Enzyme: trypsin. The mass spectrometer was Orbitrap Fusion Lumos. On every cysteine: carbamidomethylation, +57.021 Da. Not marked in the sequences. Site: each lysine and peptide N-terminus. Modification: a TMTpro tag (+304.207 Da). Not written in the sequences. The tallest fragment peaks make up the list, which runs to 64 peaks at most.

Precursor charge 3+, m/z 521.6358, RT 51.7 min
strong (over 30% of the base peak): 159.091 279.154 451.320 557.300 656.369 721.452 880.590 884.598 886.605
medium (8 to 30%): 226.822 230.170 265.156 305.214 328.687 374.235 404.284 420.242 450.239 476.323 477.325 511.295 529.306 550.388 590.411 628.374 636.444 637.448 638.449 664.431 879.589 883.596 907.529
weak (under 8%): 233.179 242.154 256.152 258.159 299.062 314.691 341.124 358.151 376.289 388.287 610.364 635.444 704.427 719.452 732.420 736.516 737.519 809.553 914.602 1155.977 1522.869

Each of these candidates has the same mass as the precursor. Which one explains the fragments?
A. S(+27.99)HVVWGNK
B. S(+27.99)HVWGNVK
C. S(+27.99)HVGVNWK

Final answer: B, S(+27.99)HVWGNVK.

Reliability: 0.85
Labelled peaks: 159.09 Imm-W; 279.15 b2^2; 305.21 cleaved tag; 328.69 b3^2; 358.15 int(WGN); 420.24 b1; 450.24 b5^2; 451.32 y1; 529.31 a2; 550.39 y2; 557.30 b2; 628.37 a3; 656.37 b3; 664.43 y3; 704.43 y4-17; 721.45 y4; 907.53 y5